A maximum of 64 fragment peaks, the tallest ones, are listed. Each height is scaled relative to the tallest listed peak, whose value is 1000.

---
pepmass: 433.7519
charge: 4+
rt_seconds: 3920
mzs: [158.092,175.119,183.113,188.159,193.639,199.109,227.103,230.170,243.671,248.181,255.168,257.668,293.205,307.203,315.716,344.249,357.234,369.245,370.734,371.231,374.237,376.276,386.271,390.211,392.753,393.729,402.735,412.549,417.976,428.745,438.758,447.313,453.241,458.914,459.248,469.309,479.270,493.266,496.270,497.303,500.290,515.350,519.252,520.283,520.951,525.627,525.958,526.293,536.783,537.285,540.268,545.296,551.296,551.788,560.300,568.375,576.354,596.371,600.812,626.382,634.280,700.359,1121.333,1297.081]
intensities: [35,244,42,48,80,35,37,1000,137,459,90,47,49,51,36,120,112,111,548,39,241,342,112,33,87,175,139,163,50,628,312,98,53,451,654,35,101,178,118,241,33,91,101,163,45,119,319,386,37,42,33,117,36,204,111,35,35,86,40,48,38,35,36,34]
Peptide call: (tmt)-RQVQDESQRK(tmt) - firm, 99%
Chemical formula: C66[13C]8H128N22[15N]2O23
Precursor mass error: -0.5 ppm
Intensity explained: 41%
Bond coverage: 9 of 9
Protein: Plectin (PLEC, Q15149)
Residues: 1638-1647
Precursor neutral mass: 1730.978 Da
Ion assignments: whole tag at 230.170, b5++ at 428.745, y1 at 376.276, y5++ at 438.758, b2-NH3 at 497.303, y4++ at 374.237, y7-NH3++ at 551.788, b6++ at 493.266, y6++ at 496.270, b1 at 386.271, y7++ at 560.300, y2-NH3 at 515.350, b3-NH3 at 596.371, b1++ at 193.639, b3++ at 307.203, b2++ at 257.668, b7++ 13C at 537.285, b8++ at 600.812, b4++ at 371.231, b7++ at 536.783, y7-H2O++ at 551.296

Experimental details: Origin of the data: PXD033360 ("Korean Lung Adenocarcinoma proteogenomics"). This sample is of Homo sapiens origin. Sample details: material: lung tissue; clinical group: never-smoker lung adenocarcinoma without EGFR or ALK alteration; extract: tryptic peptides, high-pH reversed-phase fraction, global proteome; fraction: 7. Proteins were digested with trypsin. Spectra were recorded on Q Exactive using HCD fragmentation.